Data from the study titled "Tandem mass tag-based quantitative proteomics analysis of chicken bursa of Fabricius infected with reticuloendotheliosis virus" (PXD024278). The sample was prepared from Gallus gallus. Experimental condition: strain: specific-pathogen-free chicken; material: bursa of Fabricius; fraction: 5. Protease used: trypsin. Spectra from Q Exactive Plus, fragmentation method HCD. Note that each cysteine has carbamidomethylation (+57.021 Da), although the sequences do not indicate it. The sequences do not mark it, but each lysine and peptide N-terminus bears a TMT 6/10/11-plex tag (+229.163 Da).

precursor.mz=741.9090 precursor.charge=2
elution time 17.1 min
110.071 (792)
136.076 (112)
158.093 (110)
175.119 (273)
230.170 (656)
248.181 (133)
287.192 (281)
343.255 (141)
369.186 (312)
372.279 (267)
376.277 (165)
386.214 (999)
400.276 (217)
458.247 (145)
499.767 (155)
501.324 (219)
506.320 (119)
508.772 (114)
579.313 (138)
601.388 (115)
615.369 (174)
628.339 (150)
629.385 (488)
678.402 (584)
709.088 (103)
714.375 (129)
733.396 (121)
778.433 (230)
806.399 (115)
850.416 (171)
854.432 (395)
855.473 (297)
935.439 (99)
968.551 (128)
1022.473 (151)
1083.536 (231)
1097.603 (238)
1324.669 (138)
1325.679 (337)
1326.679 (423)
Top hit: GITQPEIEPGGR (very high)
Calculated mass: 1481.8041 Da
Share of listed intensity explained: 54%
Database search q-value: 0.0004
From protein: V-set and immunoglobulin domain containing 10 (VSIG10, A0A8V0Z9T5)
Measured neutral mass: 1481.803 Da
Assignments: 175.119: y1, 386.214: y4, 628.339: y6, 854.432: y8, 1083.536: y10, 287.192: b1, 400.276: b2, 501.324: b3, 629.385: b4, 855.473: b6, 968.551: b7, 1097.603: b8, 158.093: y1-NH3, 369.186: y4-NH3, 372.279: a2, 601.388: a4, 733.396: precursor-NH3++, 230.170: whole tag